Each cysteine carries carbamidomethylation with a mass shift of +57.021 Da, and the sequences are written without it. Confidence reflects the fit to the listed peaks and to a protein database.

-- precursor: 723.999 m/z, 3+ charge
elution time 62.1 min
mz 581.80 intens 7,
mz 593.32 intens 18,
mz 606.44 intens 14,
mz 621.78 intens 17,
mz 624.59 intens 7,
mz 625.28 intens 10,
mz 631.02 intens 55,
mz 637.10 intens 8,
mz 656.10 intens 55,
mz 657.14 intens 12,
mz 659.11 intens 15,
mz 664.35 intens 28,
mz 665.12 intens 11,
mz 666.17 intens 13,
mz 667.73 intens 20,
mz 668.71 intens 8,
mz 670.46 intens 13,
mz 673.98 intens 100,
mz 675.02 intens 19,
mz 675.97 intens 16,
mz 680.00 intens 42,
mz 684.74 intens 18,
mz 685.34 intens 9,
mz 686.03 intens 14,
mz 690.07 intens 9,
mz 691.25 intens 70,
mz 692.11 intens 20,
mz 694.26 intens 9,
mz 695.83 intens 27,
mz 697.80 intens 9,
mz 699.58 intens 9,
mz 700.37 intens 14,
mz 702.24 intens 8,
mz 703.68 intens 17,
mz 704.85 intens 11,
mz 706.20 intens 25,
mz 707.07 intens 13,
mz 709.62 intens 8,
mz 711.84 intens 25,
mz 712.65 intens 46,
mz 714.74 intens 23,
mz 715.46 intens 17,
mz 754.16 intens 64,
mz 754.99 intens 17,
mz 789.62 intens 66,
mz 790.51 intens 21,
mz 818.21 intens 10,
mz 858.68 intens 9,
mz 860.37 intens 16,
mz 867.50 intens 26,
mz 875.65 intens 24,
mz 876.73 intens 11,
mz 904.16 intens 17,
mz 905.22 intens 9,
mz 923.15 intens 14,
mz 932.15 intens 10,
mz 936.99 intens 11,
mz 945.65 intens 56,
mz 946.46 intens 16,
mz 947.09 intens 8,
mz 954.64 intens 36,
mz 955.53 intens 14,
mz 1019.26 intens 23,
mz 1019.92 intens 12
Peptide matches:
1. LGS(ph)PARHSPLDVPVAGDGTED	uncertain, 60%
2. LGSPARHS(ph)PLDVPVAGDGTED	outside chance, 35%
Same sequence; the site is what is uncertain.
Species: Mus musculus | Neutral mass: 2168.975 Da
Peak annotations (first sequence):
m/z 691.25: precursor-H3PO4+++
m/z 789.62: b15++
m/z 754.16: b14++
m/z 945.65: b19-H2O++
m/z 656.10: b12++
m/z 680.00: b20+++
m/z 954.64: b19++
m/z 664.35: y7
m/z 875.65: b17++
m/z 1019.26: b20++
m/z 593.32: y6
m/z 904.16: b18++
m/z 860.37: y9
m/z 606.44: b11++

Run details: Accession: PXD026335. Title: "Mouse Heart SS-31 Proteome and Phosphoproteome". The sample is from Mus musculus. The digesting enzyme was trypsin. Which fragmentation method? CID. MS2 resolution: low (0.5 m/z tolerance).